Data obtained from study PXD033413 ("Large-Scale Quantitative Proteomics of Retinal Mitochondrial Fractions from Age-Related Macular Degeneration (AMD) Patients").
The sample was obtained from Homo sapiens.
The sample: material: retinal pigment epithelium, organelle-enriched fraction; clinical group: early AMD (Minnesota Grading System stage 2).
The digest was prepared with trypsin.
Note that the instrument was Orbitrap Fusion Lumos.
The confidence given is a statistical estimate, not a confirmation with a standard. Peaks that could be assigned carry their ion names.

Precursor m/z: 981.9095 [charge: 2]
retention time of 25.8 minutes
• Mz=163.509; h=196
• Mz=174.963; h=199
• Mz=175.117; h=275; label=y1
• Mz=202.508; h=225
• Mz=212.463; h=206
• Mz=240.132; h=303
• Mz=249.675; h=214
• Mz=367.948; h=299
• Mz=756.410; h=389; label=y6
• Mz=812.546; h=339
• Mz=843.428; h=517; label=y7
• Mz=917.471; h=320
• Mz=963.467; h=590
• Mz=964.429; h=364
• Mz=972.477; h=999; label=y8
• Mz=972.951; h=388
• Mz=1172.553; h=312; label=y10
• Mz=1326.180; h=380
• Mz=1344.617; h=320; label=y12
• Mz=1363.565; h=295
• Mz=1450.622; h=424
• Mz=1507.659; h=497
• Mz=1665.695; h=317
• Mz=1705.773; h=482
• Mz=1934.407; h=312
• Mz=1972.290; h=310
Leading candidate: ESDSAEGDEAESPEQQVR - 0.90
Modifications: none; Elemental formula: C76H119N23O38; Calculated mass: 1961.8086 Da; Error: -2.1 ppm; Share of listed intensity explained: 30%; Backbone bonds with an ion: 6 of 17; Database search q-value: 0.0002